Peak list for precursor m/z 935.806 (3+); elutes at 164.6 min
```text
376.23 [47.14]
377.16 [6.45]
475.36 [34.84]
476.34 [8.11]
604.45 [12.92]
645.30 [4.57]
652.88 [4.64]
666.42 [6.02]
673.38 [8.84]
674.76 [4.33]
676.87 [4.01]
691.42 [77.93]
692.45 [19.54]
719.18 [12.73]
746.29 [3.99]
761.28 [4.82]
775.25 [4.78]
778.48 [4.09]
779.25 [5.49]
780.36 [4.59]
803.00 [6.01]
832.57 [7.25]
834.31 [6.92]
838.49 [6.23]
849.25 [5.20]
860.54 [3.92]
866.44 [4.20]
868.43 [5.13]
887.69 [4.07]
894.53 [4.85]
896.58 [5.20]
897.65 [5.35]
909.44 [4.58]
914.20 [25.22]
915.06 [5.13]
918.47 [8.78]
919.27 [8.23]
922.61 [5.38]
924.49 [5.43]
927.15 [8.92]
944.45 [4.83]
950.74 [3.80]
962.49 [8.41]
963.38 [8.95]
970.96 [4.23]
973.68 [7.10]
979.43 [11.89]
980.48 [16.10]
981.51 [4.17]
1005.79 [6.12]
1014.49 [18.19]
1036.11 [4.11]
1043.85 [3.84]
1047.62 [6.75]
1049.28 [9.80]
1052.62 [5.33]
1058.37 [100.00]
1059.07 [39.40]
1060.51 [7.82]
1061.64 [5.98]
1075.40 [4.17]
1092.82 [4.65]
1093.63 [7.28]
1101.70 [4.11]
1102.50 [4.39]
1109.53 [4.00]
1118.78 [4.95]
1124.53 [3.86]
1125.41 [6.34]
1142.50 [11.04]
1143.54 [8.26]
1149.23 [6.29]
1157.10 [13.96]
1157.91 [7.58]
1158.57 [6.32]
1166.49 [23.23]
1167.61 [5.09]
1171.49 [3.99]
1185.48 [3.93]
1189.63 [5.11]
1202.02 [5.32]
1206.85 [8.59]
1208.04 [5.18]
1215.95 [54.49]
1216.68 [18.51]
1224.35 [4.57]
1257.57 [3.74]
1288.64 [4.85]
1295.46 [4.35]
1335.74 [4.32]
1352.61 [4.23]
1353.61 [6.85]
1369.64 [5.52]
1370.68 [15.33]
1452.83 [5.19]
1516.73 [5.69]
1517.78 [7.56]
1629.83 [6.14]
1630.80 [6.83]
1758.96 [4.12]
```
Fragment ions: 376.23 (y1), 475.36 (y2), 604.45 (y3), 691.42 (y4), 918.47 (y6), 1047.62 (y7), 719.18 (y10++), 832.57 (y12++), 914.20 (y13++), 1014.49 (y15++), 779.25 (b7), 866.44 (b8), 979.43 (b9), 1142.50 (b10), 1369.64 (b12), 1516.73 (b13), 1629.83 (b14), 1758.96 (b15), 944.45 (b16++), 1058.37 (b18++), 1166.49 (b20++), 1215.95 (b21++), 673.38 (y4-H2O), 1158.57 (y8-H2O), 761.28 (b7-H2O), 1124.53 (b10-H2O), 1352.61 (b12-NH3), 1049.28 (b18-H2O++), 1157.10 (b20-H2O++), 1206.85 (b21-H2O++), 962.49 (b9-NH3 or y14-NH3++), 377.16 (y1 M+1), 476.34 (y2 M+1), 692.45 (y4 M+1), 1143.54 (b10 M+1), 1630.80 (b14 M+1)
Best hit: SEGYNDLSLYNLFLEENISEVK(tmt) (99%)
Modifications: a TMT 6/10/11-plex tag on K22
Chemical formula: C123[13C]4H194N27[15N]O43
Backbone bonds with an ion: 13 of 21
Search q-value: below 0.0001
Source protein: Pannexin-1 (PANX1, Q96RD7)
Location: 322-343
Protein's organism: Homo sapiens

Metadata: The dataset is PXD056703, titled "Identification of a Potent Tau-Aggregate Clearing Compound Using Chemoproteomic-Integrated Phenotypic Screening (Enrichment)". This one is from Homo sapiens. Recorded for this sample: strain: SH-SY5Y; material: cell lysate; extract: streptavidin enrichment of probe-labelled proteins. Proteolysis: trypsin. The mass spectrometer used was Orbitrap Fusion Lumos, with CID as the fragmentation method. Fragment m/z values are accurate only to about 0.5.